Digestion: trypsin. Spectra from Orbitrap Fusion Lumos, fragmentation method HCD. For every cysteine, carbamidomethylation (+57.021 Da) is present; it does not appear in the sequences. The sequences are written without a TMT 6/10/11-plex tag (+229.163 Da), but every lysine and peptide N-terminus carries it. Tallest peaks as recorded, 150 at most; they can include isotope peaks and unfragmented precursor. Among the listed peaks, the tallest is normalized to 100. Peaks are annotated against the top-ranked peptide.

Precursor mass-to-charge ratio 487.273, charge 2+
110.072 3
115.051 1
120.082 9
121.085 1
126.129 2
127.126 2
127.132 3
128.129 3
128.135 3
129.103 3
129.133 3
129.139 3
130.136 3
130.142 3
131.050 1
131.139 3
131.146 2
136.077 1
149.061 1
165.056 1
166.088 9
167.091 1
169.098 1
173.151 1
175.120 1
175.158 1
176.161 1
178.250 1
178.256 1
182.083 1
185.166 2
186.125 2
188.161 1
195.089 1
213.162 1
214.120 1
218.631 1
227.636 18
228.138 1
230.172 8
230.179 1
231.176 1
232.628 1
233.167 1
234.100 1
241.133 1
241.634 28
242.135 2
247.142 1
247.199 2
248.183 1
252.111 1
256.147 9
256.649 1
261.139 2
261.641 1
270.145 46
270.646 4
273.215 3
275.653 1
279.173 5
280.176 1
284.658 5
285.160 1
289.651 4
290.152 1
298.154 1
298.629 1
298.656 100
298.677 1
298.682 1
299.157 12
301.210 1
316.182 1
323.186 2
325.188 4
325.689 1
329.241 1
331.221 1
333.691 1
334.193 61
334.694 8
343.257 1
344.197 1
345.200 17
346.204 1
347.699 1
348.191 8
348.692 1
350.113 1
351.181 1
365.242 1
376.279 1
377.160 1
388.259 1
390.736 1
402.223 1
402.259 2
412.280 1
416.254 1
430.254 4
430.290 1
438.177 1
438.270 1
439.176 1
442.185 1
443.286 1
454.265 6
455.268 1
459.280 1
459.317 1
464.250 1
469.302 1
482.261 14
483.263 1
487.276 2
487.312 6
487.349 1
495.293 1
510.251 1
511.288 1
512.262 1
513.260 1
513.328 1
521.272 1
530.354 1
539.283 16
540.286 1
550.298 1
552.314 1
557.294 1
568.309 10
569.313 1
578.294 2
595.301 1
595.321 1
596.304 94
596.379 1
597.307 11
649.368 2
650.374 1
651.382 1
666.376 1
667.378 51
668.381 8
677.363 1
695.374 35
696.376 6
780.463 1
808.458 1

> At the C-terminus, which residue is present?
Phenylalanine, written F.

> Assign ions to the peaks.
y1	166.088
y2	279.173
b1	345.200
b2	482.261
b3	539.283
b4	596.304
b4^2	298.656
b5	695.374
b5^2	348.191
b6	808.458
b2-H2O	464.250
b3-H2O	521.272
b4-H2O	578.294
b4-H2O^2	289.651
b5-H2O	677.363
a2	454.265
a3	511.288
a4	568.309
a5	667.378
a6	780.463
precursor^2	487.276
internal-GG	115.051
internal-VI-CO	185.166
internal-HG	195.089
internal-VI	213.162
internal-GGV	214.120
internal-HGG	252.111
internal-HGGV	351.181
imm H	110.072
imm F	120.082
whole tag	230.172
reporter	126.129
reporter	127.126
reporter	127.132
reporter	128.129
reporter	128.135
reporter	129.133
reporter	129.139
reporter	130.136
reporter	130.142
reporter	131.139
reporter	131.146
imm F 13C	121.085
y1 13C	167.091
whole tag 13C	231.176
y2 13C	280.176
b4-H2O^2 13C	290.152
b4^2 13C	299.157
b1 13C	346.204
b5^2 13C	348.692
a2 13C	455.268
b2 13C	483.263
b3 13C	540.286
a4 13C	569.313
b4 13C	597.307
a5 13C	668.381
b5 13C	696.376

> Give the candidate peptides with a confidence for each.
DHGGVIF
Chance of being right: 0.99

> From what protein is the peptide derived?
Aspartate--tRNA(Asp/Asn) ligase (aspS, B8FQR6), residues 33 to 39.

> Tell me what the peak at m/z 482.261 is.
It is b2 at m/z 482.261: the first 2 residues (DH), charge 1+.

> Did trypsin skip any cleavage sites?
Zero missed sites.